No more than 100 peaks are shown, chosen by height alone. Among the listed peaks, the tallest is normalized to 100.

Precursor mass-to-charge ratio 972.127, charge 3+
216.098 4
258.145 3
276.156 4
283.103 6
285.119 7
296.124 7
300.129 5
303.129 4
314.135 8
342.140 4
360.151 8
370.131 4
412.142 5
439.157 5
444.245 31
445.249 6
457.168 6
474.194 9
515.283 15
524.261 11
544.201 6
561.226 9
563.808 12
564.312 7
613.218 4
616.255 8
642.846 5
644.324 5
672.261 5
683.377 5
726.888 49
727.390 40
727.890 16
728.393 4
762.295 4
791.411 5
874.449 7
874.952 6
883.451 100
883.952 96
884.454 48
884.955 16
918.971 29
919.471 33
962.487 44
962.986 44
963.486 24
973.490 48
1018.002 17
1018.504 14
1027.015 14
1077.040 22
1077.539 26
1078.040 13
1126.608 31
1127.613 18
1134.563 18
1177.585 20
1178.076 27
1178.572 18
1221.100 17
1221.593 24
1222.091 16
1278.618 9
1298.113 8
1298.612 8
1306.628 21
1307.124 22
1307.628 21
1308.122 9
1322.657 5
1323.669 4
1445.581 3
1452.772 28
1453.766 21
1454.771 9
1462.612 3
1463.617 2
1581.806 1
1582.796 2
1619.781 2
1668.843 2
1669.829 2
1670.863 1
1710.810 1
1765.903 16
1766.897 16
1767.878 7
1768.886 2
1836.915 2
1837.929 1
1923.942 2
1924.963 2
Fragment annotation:
| m/z | ion |
|---|---|
| 276.156 | y2 |
| 444.245 | y4 |
| 515.283 | y5 |
| 258.145 | y5++ |
| 644.324 | y6 |
| 1126.608 | y10 |
| 563.808 | y10++ |
| 642.846 | y12++ |
| 1452.772 | y14 |
| 726.888 | y14++ |
| 1581.806 | y15 |
| 791.411 | y15++ |
| 1668.843 | y16 |
| 1765.903 | y17 |
| 883.451 | y17++ |
| 918.971 | y18++ |
| 962.487 | y19++ |
| 1077.040 | y21++ |
| 1177.585 | y23++ |
| 1221.100 | y24++ |
| 1306.628 | y26++ |
| 303.129 | b3 |
| 360.151 | b4 |
| 474.194 | b5 |
| 561.226 | b6 |
| 762.295 | b8 |
| 1462.612 | b15 |
| 874.449 | y17-H2O++ |
| 1018.002 | y20-NH3++ |
| 1298.113 | y26-NH3++ |
| 285.119 | b3-H2O |
| 342.140 | b4-H2O |
| 457.168 | b5-NH3 |
| 544.201 | b6-NH3 |
| 1445.581 | b15-NH3 |
| 216.098 | internal SQ |
| 296.124 | internal PSE-H2O |
| 300.129 | internal QGN |
| 314.135 | internal PSE |
| 683.377 | internal PKEKEA |
| 445.249 | y4 isotope |
| 564.312 | y10++ isotope |
| 727.390 | y14++ isotope |
| 727.890 | y14++ 2nd isotope |
| 728.393 | y14++ 3rd isotope |
| 874.952 | y17-H2O++ isotope |
| 883.952 | y17++ isotope |
| 884.454 | y17++ 2nd isotope |
| 884.955 | y17++ 3rd isotope |
| 919.471 | y18++ isotope |
| 962.986 | y19++ isotope |
| 963.486 | y19++ 2nd isotope |
| 1018.504 | y20-NH3++ isotope |
| 1077.539 | y21++ isotope |
| 1078.040 | y21++ 2nd isotope |
| 1127.613 | y10 isotope |
| 1221.593 | y24++ isotope |
| 1222.091 | y24++ 2nd isotope |
| 1298.612 | y26-NH3++ isotope |
| 1307.124 | y26++ isotope |
| 1307.628 | y26++ 2nd isotope |
| 1308.122 | y26++ 3rd isotope |
| 1453.766 | y14 isotope |
| 1454.771 | y14 2nd isotope |
| 1463.617 | b15 isotope |
| 1582.796 | y15 isotope |
| 1766.897 | y17 isotope |
Best match: SSQGNSSNTQSAPSEPASAPKEKEAPAEK - 99%
Modified residues: none; Cleavages seen: 17 of 28; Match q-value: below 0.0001; Order not fixed by the main ion series: S1-Q3, S7-N8, T9-Q10, P16-A17, S18-A19, P20-K23, P26-A27, E28-K29

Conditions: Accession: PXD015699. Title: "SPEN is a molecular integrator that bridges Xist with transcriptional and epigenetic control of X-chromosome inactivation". Species: Mus musculus. Peptides were generated by digestion with trypsin. Spectra from Q Exactive HF-X, fragmentation method HCD.